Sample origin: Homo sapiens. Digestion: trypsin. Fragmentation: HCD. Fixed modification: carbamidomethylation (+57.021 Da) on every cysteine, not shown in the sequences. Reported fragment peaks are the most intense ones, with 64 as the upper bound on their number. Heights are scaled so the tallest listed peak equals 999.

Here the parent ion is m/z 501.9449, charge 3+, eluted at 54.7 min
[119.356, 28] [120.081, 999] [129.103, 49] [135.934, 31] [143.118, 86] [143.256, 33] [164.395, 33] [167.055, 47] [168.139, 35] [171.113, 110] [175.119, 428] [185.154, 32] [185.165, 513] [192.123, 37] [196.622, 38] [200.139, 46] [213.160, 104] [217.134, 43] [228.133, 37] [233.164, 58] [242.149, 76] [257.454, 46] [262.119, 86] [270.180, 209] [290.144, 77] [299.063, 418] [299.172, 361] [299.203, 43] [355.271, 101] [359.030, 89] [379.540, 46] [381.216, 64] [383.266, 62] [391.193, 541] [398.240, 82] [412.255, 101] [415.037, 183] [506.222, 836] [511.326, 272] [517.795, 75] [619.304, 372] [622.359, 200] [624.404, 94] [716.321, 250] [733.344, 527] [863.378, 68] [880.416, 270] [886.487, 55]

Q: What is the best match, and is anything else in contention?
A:
- VIGLQIFNIDTDR - 99%

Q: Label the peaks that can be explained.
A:
120.08: Imm-F
506.22: y4
391.19: y3
733.34: y6
185.17: a2
175.12: y1
619.30: y5
299.17: int GLQ
511.33: b5
880.42: y7
716.32: y6-NH3
270.18: b3
171.11: int IG
213.16: b2
355.27: a4
412.26: int IGLQ
624.40: b6
262.12: int FN
143.12: int IG-CO
290.14: y2
242.15: int LQ
863.38: y7-NH3
383.27: b4
200.14: int NI-CO
228.13: int NI

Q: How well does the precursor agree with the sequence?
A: From the calculated m/z, 501.9437, an error of +2.4 ppm follows.

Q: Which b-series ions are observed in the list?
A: b2, b3, b4, b5 and b6.

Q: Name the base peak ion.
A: For m/z 120.081, the assignment is Imm-F: the immonium ion of phenylalanine.